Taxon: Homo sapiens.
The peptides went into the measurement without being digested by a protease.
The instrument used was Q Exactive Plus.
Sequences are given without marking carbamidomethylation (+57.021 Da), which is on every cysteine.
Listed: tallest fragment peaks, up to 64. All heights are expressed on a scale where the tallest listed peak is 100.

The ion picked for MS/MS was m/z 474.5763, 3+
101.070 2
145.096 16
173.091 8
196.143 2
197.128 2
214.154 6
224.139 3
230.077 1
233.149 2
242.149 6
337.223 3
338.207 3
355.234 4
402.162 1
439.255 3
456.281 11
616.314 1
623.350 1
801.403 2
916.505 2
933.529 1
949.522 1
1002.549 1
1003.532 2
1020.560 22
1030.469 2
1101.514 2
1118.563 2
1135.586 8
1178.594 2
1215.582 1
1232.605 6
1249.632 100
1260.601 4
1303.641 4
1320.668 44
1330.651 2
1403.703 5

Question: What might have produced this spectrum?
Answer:
- TANDSGPRRYTIA (0.99)

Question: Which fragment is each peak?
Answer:
mz,ion
145.096,a2+
173.091,b2+
230.077,ND internal
402.162,b4+
616.314,y11-H2O++
623.350,y5+
916.505,y8-NH3+
933.529,y8+
1002.549,y9-H2O+
1003.532,y9-NH3+
1020.560,y9+
1101.514,b10-NH3+
1118.563,y10-NH3+
1135.586,y10+
1232.605,y11-NH3+
1249.632,y11+
1303.641,y12-NH3+
1320.668,y12+

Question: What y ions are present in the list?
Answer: y5, y8, y9, y10, y11 and y12.